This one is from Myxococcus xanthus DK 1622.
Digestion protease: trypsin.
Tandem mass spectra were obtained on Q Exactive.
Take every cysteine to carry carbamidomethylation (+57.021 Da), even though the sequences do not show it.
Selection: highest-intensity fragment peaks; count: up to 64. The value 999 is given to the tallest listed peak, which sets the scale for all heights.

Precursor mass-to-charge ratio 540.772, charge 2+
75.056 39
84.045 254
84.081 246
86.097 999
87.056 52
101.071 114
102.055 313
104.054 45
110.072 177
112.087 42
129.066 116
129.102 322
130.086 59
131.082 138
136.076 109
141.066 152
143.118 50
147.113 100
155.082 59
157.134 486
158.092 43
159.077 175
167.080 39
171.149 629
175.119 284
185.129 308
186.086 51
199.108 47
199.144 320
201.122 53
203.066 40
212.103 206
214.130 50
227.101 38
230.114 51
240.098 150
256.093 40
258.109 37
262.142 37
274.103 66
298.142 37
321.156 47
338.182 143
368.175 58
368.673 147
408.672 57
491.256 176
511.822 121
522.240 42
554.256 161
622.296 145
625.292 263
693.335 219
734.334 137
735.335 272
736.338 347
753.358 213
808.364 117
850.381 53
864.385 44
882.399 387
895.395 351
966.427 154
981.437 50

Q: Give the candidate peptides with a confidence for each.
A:
* VVEQASEYR [firm]

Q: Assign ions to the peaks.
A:
- 175.12: y1 +R
- 338.18: y2 +Y
- 554.26: y4 +SE
- 625.29: y5 +A
- 753.36: y6 +Q
- 882.40: y7 +E
- 199.14: b2 +VV
- 158.09: y1-NH3
- 321.16: y2-NH3
- 735.34: y6-H2O
- 736.34: y6-NH3
- 368.18: y6-H2O^2+
- 368.67: y6-NH3^2+
- 864.39: y7-H2O
- 171.15: a2
- 84.05: imm. E-H2O
- 101.07: imm. Q
- 102.06: imm. E
- 112.09: imm. R-NH3
- 136.08: imm. Y

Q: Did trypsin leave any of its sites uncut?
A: Missed cleavages: none.

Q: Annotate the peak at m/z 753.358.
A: The annotation at m/z 753.358 is y6, which stands for the last 6 residues (QASEYR), charge 1+.

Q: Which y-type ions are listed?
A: y1, y2, y4, y5, y6 and y7.

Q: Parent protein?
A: Amidase family protein (MXAN_4838, Q1D2X4), residues 539 to 547.